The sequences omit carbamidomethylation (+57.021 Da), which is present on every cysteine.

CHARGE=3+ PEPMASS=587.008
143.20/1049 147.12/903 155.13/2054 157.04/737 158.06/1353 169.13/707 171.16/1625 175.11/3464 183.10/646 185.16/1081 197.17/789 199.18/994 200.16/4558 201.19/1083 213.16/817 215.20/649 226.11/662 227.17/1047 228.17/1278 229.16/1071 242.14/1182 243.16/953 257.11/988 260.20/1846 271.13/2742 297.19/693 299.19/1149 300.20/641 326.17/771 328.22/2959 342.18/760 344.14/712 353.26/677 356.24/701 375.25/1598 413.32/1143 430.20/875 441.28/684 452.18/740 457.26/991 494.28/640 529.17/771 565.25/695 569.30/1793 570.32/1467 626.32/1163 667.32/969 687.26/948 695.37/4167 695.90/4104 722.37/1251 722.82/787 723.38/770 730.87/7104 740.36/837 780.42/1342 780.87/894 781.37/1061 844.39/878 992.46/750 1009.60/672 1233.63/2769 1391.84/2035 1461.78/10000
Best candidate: AGAVAGVSHLRNPVLAAR
Match probability: 99%
Lower-ranked matches: none
Mods: none; Calculated mass: 1758.0013 Da; Share of listed intensity explained: 39%; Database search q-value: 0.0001; Residues whose order the peaks leave open: G2-A3, S8-H9, L10-R11, P13-V14, L15-A17
Fragment assignments: y1-H2O = 157.04; y1-NH3 = 158.06; y1 = 175.11; b3 = 200.16; y2-H2O = 228.17; a4 = 271.13; b4 = 299.19; a5 = 342.18; y4-NH3 = 413.32; y4 = 430.20; y6 = 626.32; y12++ = 667.32; y13++ = 695.37; y14++ = 730.87; y7 = 740.36; y15++ = 780.42; y17++ = 844.39; y9 = 1009.60; y11 = 1233.63

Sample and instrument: Sample origin: Escherichia coli. The sample: material: cells. Proteolytic enzyme: trypsin. Instrument used: Orbitrap Fusion Lumos. Fragment tolerance: 0.5 m/z.